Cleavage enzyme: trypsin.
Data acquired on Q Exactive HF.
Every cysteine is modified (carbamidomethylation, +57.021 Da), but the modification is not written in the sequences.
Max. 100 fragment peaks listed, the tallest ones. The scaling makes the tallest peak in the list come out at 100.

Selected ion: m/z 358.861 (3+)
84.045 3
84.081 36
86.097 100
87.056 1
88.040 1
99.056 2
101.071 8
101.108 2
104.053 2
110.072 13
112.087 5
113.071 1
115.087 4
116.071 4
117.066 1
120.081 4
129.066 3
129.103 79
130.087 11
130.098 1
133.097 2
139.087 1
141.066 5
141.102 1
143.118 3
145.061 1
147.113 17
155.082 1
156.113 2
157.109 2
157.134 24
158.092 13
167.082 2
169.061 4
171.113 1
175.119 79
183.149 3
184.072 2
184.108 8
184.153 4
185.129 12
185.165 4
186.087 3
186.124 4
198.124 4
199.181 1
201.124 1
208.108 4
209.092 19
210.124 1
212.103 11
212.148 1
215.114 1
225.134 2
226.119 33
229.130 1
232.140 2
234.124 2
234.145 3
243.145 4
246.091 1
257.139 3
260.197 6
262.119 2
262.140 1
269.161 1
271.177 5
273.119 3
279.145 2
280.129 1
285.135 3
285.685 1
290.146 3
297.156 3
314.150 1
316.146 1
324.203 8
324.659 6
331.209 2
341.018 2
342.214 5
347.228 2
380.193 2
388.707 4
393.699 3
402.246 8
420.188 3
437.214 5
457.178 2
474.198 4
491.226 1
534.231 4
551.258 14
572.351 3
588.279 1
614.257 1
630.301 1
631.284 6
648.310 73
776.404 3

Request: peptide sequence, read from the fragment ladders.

Precursor (3+) at m/z 358.861: neutral mass 1073.561 Da.

y series read C-terminus first; origin at water plus a proton (19.018):
y1 175.119: +156.101 = R
y2 290.146: +115.027 = D
y3 437.214: +147.068 = F
y4 551.258: +114.044 = N
y5 648.310: +97.052 = P
y6 776.404: +128.094 = K
Step from the last y ion to MH+: 298.16 = unidentified residues

From these steps alone: {298.16}KPNFDR.

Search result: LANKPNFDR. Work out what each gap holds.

298.16 = LAN (calculated 298.164)
Its calculated mass is 1073.562 Da, and the precursor gives 1073.561.

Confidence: secure
Explained peaks:
84.08 → Imm-K-NH3
86.10 → Imm-L/I
87.06 → Imm-N
88.04 → Imm-D
101.11 → Imm-K
112.09 → Imm-R-NH3
120.08 → Imm-F
157.11 → y1-H2O
157.13 → a2
158.09 → y1-NH3
175.12 → y1
184.11 → int. PN-CO
185.13 → b2
186.09 → int. AN
212.10 → int. PN
234.12 → int. NF-CO
243.15 → int. NK
262.12 → int. NF
271.18 → a3
273.12 → y2-NH3
290.15 → y2
316.15 → y5-NH3++
324.66 → y5++
380.19 → y6-NH3++
388.71 → y6++
420.19 → y3-NH3
437.21 → y3
474.20 → int. PNFD
534.23 → y4-NH3
551.26 → y4
630.30 → y5-H2O
631.28 → y5-NH3
648.31 → y5
776.40 → y6